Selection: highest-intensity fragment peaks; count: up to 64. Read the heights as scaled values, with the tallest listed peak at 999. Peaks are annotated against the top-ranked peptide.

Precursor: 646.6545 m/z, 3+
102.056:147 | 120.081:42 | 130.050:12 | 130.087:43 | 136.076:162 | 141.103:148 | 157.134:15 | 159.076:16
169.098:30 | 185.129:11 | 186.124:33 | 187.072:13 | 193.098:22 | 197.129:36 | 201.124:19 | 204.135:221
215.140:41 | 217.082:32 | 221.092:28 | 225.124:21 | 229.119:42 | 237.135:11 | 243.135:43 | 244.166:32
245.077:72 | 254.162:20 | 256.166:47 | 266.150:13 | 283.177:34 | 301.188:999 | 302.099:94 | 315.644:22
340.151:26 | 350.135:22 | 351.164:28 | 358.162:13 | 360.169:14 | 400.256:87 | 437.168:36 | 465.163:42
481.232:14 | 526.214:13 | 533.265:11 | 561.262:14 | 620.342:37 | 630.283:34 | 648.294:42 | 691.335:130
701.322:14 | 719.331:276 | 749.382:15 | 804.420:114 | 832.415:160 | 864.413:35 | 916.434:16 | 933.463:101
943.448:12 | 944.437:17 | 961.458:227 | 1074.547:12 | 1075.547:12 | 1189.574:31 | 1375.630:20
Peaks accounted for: none made
Best candidate: unassigned
Precursor neutral mass: 1936.942 Da

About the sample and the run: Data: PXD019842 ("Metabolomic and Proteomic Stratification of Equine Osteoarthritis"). In terms of species, the sample is from Equus caballus. Sample details: material: synovial fluid; extract: native (no depletion). The peptides result from digestion with trypsin. Instrument for these spectra: Q Exactive.